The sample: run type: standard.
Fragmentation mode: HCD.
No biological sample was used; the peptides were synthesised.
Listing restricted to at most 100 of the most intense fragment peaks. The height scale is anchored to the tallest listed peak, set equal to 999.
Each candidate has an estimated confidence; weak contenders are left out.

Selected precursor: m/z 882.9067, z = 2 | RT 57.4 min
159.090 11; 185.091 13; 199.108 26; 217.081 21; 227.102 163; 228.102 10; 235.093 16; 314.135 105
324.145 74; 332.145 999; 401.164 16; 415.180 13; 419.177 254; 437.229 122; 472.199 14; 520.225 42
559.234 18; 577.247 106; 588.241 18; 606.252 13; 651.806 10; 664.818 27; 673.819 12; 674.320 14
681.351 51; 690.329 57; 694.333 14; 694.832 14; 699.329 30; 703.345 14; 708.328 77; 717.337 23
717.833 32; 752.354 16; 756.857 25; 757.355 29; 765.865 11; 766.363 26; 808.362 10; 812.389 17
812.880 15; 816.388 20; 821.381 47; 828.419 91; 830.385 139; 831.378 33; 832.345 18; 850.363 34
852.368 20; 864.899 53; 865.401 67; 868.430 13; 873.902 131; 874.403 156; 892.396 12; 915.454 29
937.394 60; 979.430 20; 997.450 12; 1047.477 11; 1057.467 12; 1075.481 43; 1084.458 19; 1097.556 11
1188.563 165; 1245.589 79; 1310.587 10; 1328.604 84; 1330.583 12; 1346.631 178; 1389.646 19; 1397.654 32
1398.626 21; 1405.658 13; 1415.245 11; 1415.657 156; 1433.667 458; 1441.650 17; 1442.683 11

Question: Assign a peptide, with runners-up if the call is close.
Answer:
* WHLPFFSC(+57.02)LGTSPES - secure, 99%

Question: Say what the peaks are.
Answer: 235.093 is y(2), 332.145 is y(3), 419.177 is y(4), 520.225 is y(5), 577.247 is y(6), 690.329 is y(7), 850.363 is y(8), 937.394 is y(9), 1084.458 is y(10), 1441.650 is y(13), 324.145 is b(2), 437.229 is b(3), 681.351 is b(5), 828.419 is b(6), 915.454 is b(7), 1075.481 is b(8), 1188.563 is b(9), 1245.589 is b(10), 1346.631 is b(11), 673.819 is b(11)++, 1433.667 is b(12), 717.337 is b(12)++, 765.865 is b(13)++, 830.385 is b(14)++, 217.081 is y(2)-H2O, 314.135 is y(3)-H2O, 401.164 is y(4)-H2O, 559.234 is y(6)-H2O, 832.345 is y(8)-H2O, 1310.587 is y(12)-H2O, 1057.467 is b(8)-H2O, 664.818 is b(11)-H2O++, 1415.657 is b(12)-H2O, 708.328 is b(12)-H2O++, 756.857 is b(13)-H2O++, 821.381 is b(14)-H2O++, 873.902 is precursor-H2O++, 874.403 is precursor-NH3++, 185.091 is int SP, 199.108 is int PE-CO, 227.102 is int PE, 415.180 is int TSPE, 159.090 is imm. W, 674.320 is b(11)++ iso1, 717.833 is b(12)++ iso1, 757.355 is b(13)-H2O++ iso1

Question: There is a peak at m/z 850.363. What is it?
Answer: The peak at m/z 850.363 belongs to y(8), i.e. the last 8 residues (CLGTSPES), charge 1+.

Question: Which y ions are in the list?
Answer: y2, y3, y4, y5, y6, y7, y8, y9, y10 and y13.